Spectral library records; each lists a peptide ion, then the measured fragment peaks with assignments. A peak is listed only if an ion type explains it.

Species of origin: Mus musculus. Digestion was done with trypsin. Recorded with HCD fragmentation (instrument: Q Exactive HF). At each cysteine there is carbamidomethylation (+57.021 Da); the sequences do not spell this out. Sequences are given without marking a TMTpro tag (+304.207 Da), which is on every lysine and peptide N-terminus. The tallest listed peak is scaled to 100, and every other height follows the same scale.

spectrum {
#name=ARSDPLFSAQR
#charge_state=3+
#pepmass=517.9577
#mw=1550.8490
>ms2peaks
mz:367.710 ab:100 [b4^2] / mz:818.452 ab:93 [y7] / mz:175.119 ab:29 [y1] / mz:211.144 ab:15 [int PL] / mz:120.081 ab:14 [imm(F)] /
mz:608.316 ab:14 [y5] / mz:717.386 ab:12 [b4-17] / mz:183.149 ab:11 [int PL-28] / mz:158.093 ab:11 [y1-17] / mz:286.151 ab:9 [y2-17] /
mz:376.252 ab:8 [b1] / mz:266.680 ab:8 [b2^2] / mz:305.214 ab:8 [tag ion] / mz:461.247 ab:8 [y4] / mz:800.443 ab:7 [y7-18] /
mz:515.327 ab:6 [b2-17] / mz:801.424 ab:6 [y7-17] / mz:358.213 ab:5 [int PLF] / mz:310.196 ab:5 [b3^2] / mz:374.215 ab:5 [y3] /
mz:445.245 ab:4 [int PLFS] / mz:357.188 ab:4 [y3-17]
}
Conf.: 99%

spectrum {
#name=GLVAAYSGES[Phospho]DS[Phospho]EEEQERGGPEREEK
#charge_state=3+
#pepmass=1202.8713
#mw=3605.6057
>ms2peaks
mz:574.388 ab:100 [b3] / mz:475.320 ab:96 [b2] / mz:362.236 ab:81 [b1] / mz:645.426 ab:76 [b4] / mz:1038.001 ab:66 [y15-98^2] /
mz:716.463 ab:66 [b5] / mz:305.214 ab:41 [tag ion] / mz:451.320 ab:40 [y1] / mz:447.325 ab:36 [a2] / mz:865.505 ab:32 [y4] /
mz:1205.644 ab:30 [y8] / mz:879.526 ab:29 [b6] / mz:681.376 ab:25 [y9^2] / mz:809.927 ab:22 [y11^2] / mz:546.393 ab:21 [a3] /
mz:938.970 ab:20 [y13^2] / mz:1336.671 ab:19 [b11-98] / mz:874.448 ab:19 [y12^2] / mz:580.362 ab:16 [y2] / mz:1152.622 ab:15 [b9] /
mz:1148.622 ab:14 [y7] / mz:966.556 ab:13 [b7]
}
Conf.: 98%

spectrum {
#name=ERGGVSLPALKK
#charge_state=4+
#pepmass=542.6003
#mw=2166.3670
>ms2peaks
mz:451.320 ab:100 [y1] / mz:975.591 ab:56 [a7] / mz:582.901 ab:53 [y5^2] / mz:445.754 ab:42 [b6^2] / mz:305.214 ab:37 [tag ion] /
mz:1003.585 ab:36 [b7] / mz:1256.762 ab:27 [a10] / mz:586.341 ab:27 [b9^2] / mz:502.296 ab:25 [b7^2] / mz:1143.679 ab:24 [a9] /
mz:687.374 ab:23 [b4-17] / mz:1171.674 ab:22 [b9] / mz:890.500 ab:22 [b6] / mz:550.823 ab:21 [b8^2] / mz:434.257 ab:20 [b1] /
mz:873.474 ab:19 [b6-17] / mz:442.314 ab:16 [y2^2] / mz:1284.759 ab:15 [b10]
}
Conf.: 99%